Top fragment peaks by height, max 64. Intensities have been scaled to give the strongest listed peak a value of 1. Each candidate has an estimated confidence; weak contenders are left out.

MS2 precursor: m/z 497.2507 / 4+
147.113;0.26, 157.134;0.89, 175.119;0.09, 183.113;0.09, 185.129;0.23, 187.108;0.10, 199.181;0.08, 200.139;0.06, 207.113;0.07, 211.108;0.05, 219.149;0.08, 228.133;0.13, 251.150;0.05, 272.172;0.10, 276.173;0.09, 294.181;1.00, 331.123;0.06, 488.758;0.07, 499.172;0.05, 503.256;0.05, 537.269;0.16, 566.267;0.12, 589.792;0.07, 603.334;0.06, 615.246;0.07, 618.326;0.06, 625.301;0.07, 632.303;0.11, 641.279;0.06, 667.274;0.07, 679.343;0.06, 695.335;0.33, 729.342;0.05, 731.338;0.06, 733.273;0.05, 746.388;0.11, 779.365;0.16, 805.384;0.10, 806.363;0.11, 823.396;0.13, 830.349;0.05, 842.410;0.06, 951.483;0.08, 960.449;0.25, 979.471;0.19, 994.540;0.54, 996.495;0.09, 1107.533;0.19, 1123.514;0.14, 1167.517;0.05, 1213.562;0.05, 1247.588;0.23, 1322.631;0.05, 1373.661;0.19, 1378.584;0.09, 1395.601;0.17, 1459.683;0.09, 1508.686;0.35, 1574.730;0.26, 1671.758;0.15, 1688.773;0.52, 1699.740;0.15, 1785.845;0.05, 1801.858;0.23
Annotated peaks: 147.113 y1, 294.181 y2, 537.269 y5, 695.335 y7, 823.396 y8, 960.449 y9, 1123.514 y10, 1373.661 y12, 1574.730 y14, 1688.773 y15, 1801.858 y16, 185.129 b2, 805.384 y8-H2O, 806.363 y8-NH3, 1671.758 y15-NH3, 157.134 a2, 200.139 int. LN-CO, 228.133 int. LN, 251.150 int. HL, 331.123 int. SGAD
Best candidate: ALLNNSHLYHQASGADFK (confident, 99%)
Theoretical neutral mass: 1984.9755 Da
Precursor error: -0.9 ppm
Intensity explained: 53%
Cleavages seen: 11 of 17
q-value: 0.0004
Protein match: Dihydrolipoyl dehydrogenase (NEMVEDRAFT_v1g177276, A7RFT6)
Protein's organism: Nematostella vectensis
Precursor neutral mass: 1984.974 Da
Stretches of unproven order: A1-L2, N5-S6, H7-L8, A12-S13, G14-D16

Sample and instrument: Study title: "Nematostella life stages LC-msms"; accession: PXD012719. Organism: Nematostella vectensis. The digesting enzyme was trypsin. Instrument | Q Exactive. Where isotope peaks gave a fragment's charge, it was converted to its singly charged m/z.